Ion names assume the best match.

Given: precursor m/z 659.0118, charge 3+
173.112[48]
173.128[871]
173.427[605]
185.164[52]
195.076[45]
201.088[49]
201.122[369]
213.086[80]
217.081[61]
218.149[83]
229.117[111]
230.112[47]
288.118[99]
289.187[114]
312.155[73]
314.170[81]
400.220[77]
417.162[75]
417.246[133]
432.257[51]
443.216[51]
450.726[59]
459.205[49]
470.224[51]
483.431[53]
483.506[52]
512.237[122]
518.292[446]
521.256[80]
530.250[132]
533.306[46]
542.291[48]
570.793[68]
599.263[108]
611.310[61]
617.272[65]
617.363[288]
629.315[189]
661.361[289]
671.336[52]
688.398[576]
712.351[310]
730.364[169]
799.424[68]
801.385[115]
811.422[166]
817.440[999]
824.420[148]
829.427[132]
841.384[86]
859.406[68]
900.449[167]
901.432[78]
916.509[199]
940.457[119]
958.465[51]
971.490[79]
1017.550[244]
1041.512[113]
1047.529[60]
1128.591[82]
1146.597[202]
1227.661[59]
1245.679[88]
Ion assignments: {"a2+": 173.13, "internal-EA": 201.09, "b2+": 201.12, "internal-SE": 217.08, "y2+": 218.15, "internal-VE": 229.12, "internal-TQ": 230.11, "internal-SEA": 288.12, "y3+": 289.19, "internal-AEL": 314.17, "y4-NH3+": 400.22, "internal-SEAE": 417.16, "y4+": 417.25, "internal-EAEL": 443.22, "internal-ETVE": 459.21, "b5-H2O+": 470.22, "y5+": 518.29, "b6-H2O+": 599.26, "b6+": 617.27, "y6+": 617.36, "y7+": 688.40, "b7-H2O+": 712.35, "b7+": 730.36, "y8-H2O+": 799.42, "b8-H2O+": 811.42, "y8+": 817.44, "b8+": 829.43, "y9+": 916.51, "b9-H2O+": 940.46, "b9+": 958.47, "y10+": 1017.55, "b10-H2O+": 1041.51, "y11-H2O+": 1128.59, "y11+": 1146.60, "y12-H2O+": 1227.66, "y12+": 1245.68}
Best candidate: TVSEAELVETVEAVTQAAK (prob. 99%)
Modified residues: none
Calculated mass: 1974.0157 Da
Error: -1.1 ppm
Intensity explained: 69%
Bond coverage: 13 of 18
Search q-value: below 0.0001
Measured neutral mass: 1974.014 Da

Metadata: Anaerobic cultures treated 4 h with 50 µM urolithin M6 or DMSO; cells pelleted, PBS-washed, sonicated in Tris/NaCl lysis buffer with protease inhibitors; soluble proteins analysed by untargeted LC-MS/MS on an Orbitrap Fusion. Sample details: material: cell lysate; treatment: vehicle (DMSO); time: 4 h. Digestion enzyme: trypsin. Instrument for these spectra: Orbitrap Fusion.